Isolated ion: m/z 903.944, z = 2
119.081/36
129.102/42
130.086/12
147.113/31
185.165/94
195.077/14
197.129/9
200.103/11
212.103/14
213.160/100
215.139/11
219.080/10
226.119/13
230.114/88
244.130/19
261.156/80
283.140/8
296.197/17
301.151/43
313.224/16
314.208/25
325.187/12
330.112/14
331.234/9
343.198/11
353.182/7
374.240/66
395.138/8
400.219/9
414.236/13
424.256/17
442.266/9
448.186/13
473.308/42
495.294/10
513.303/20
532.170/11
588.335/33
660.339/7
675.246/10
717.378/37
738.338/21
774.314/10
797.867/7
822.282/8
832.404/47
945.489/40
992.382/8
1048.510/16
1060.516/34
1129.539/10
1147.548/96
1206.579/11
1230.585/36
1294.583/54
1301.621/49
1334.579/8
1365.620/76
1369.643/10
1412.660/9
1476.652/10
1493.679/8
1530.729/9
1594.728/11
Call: VLTQAM[+15.9949]SDLDEDVLNK
Confidence in the match: confident
Intensity explained: 87%
Protein match: Cobalamin-binding protein (GQ588_06470, A0A857DJG3)
Residues: 6-21
Protein's organism: Dehalobacter restrictus
Fragment matches:
213.160: b2
1147.548: y10
185.165: a2
230.114: int(TQ)
261.156: y2
1365.620: y12
374.240: y3
1294.583: y11
1301.621: y12-CH4SO
832.404: y7
301.151: int(TQA)
129.102: y1-H2O
473.308: y4
945.489: y8
717.378: y6
1230.585: y11-CH4SO
1060.516: y9
588.335: y5
147.113: y1
314.208: b3
738.338: y13-H2O²⁺
513.303: b5
244.130: y2-NH3
424.256: b4-H2O
296.197: b3-H2O
212.103: int(TQ-H2O)
448.186: int(TQAM[+15.9949])
414.236: int(LTQA)
130.086: y1-NH3
325.187: int(LTQ-H2O)
200.103: int(QA)
215.139: int(LT)
343.198: int(LTQ)
1594.728: y14
495.294: b5-H2O
219.080: int(AM[+15.9949])
1369.643: b13-CH4SO
1129.539: y10-H2O
1476.652: y13-NH3
442.266: b4
197.129: int(LT-H2O)
1530.729: y14-CH4SO
1334.579: b12
283.140: int(TQA-H2O)
1493.679: y13
660.339: b6
797.867: y14²⁺

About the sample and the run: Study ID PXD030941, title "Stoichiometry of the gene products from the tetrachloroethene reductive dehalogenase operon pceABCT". Biological source: Dehalobacter restrictus. Cleaved with trypsin. Instrument: Orbitrap Exploris 480, HCD.